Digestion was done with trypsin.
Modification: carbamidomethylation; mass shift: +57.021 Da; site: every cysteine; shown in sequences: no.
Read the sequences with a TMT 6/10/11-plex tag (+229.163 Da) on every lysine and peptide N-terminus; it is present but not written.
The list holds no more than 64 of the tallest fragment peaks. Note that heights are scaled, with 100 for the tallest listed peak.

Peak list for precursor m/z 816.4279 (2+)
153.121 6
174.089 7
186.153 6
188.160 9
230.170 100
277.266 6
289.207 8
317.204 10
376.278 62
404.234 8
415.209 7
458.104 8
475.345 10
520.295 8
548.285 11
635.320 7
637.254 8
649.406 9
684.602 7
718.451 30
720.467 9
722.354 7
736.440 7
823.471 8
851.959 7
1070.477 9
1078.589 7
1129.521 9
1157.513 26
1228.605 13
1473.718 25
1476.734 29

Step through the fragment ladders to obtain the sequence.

With a charge of 2+, the precursor at m/z 816.4279 amounts to 1630.841 Da as a neutral molecule.

We read the y series from the C-terminus, starting from water plus a proton (19.018):
y1 376.278: +357.260 = K(+229.16)
y2 475.345: +99.067 = V
y4 649.406: +174.061 = perhaps S + S
y5 736.440: +87.034 = S
y6 823.471: +87.031 = S
y? 1228.605: +405.134 = a gap (residues unknown)
From the last y ion up to MH+: 403.24 = perhaps S + S, after taking off the terminal +229.16

b-ion ladder, read starting at the N-terminus, from a single proton (1.007):
b1 317.204: +316.197 = S with the terminal +229.16
b2 404.234: +87.030 = S
b4 548.285: +144.051 = a gap consistent with G + S
b5 635.320: +87.035 = S
b6 722.354: +87.034 = S
b? 1070.477: +348.123 = a gap (residues unknown)
b? 1157.513: +87.036 = S
MH+ - H2O - last b ion: 456.32 = a gap consistent with K(+229.16) + V

Given the precursor mass, the b ion at 722.354 and the y ion at 823.471 break bonds that are 87.03 apart: S
Given the precursor mass, the b ion at 1070.477 and the y ion at 649.406 break bonds that are 87.03 apart: S

The steps fix SS<144.051>SSSSSSSVK, where a mass stands for residues that they leave open.

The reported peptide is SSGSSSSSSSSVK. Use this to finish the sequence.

The gap of 144.051 is GS, calculated 144.053.
Total: 1630.842 Da calculated, 1630.841 Da from the precursor.

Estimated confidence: 0.99
Peak labels: intact tag (230.170), a1+ (289.207), b1+ (317.204), y1+ (376.278), b2+ (404.234), y2+ (475.345), a4+ (520.295), b4+ (548.285), b5+ (635.320), y4+ (649.406), b6+ (722.354), y5+ (736.440), y6+ (823.471), b10+ (1070.477), a11+ (1129.521), b11+ (1157.513), y11+ (1228.605)